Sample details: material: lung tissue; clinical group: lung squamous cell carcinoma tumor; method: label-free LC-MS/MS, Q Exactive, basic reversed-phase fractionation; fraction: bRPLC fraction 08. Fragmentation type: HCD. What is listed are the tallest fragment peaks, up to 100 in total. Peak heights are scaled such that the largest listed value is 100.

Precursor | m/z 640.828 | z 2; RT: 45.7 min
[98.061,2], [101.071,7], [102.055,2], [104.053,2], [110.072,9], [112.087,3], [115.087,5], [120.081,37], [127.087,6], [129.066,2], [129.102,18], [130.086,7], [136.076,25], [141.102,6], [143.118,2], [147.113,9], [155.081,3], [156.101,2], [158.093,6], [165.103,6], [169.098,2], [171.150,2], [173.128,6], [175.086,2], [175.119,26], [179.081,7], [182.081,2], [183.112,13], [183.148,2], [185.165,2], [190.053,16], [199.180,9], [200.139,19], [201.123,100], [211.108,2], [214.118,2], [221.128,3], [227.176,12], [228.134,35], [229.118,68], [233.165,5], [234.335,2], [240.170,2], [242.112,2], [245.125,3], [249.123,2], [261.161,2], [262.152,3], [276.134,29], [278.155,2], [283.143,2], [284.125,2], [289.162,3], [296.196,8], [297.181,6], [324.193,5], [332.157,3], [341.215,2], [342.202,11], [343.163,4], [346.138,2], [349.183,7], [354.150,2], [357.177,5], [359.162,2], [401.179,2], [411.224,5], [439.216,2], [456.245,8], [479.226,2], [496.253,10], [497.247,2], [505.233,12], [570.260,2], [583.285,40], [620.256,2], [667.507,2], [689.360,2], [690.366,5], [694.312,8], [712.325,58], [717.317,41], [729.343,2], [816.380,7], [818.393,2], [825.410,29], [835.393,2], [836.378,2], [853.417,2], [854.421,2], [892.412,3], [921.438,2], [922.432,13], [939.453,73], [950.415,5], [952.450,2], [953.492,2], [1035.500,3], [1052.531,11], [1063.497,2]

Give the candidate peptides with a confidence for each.
DLINIESFSSR
Estimated confidence: 99%

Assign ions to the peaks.
imm. E 102.055, imm. R-NH3 112.087, imm. F 120.081, y1-NH3 158.093, y1 175.119, internal LI-CO 199.180, internal IN-CO 200.139, a2 201.123, b2-H2O 211.108, internal LI 227.176, internal IN 228.134, b2 229.118, y2-NH3 245.125, y2 262.152, y5-H2O++ 283.143, b3-H2O 324.193, y3-NH3 332.157, internal LIN 341.215, b3 342.202, y3 349.183, internal NIE 357.177, b4-NH3 439.216, b4 456.245, y4-NH3 479.226, y4 496.253, y5 583.285, y6-H2O 694.312, y6 712.325, y7 825.410, y8-H2O 921.438, y8-NH3 922.432, y8 939.453, y9-NH3 1035.500, y9 1052.531

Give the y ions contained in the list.
y1, y2, y3, y4, y5, y6, y7, y8 and y9.

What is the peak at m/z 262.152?
That peak, m/z 262.152, is y2: the last 2 residues (SR), charge 1+.

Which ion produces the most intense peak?
The signal at m/z 201.123 is annotated a2: the first 2 residues (DL), charge 1+, minus CO.

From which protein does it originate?
Nucleolar protein 56 (NOP56, O00567), residues 260 to 270.